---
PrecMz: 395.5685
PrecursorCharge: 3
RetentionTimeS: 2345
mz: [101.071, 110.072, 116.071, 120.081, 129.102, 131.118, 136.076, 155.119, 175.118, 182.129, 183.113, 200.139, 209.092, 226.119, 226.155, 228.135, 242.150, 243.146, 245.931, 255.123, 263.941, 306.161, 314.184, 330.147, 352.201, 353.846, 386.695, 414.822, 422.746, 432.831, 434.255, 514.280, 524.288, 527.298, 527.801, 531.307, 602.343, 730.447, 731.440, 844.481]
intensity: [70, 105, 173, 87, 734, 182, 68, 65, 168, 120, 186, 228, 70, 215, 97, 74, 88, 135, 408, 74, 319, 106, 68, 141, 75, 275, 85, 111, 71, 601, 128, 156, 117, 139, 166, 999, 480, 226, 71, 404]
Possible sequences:
  IQVNKAPKMR 99%
Mods: none
Protein: Large ribosomal subunit protein uL22 (RPL17, P18621)
Measured neutral mass: 1183.684 Da
Stretches of unproven order: I1-Q2
Explained peaks:
m/z 175.12: y1
m/z 306.16: y2
m/z 434.26: y3
m/z 531.31: y4
m/z 602.34: y5
m/z 730.45: y6
m/z 844.48: y7
m/z 422.75: y7²⁺
m/z 242.15: b2
m/z 514.28: y4-NH3
m/z 527.80: y9-NH3²⁺
m/z 314.18: int NKA
m/z 101.07: immonium Q

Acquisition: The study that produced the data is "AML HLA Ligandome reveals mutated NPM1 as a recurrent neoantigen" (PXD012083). The sample derives from Homo sapiens. Recorded for this sample: material: peripheral blood mononuclear cells; clinical group: acute myeloid leukemia; extract: HLA-bound peptides (immunoprecipitation). These are peptides measured without any protease digest. The spectra were recorded with HCD fragmentation.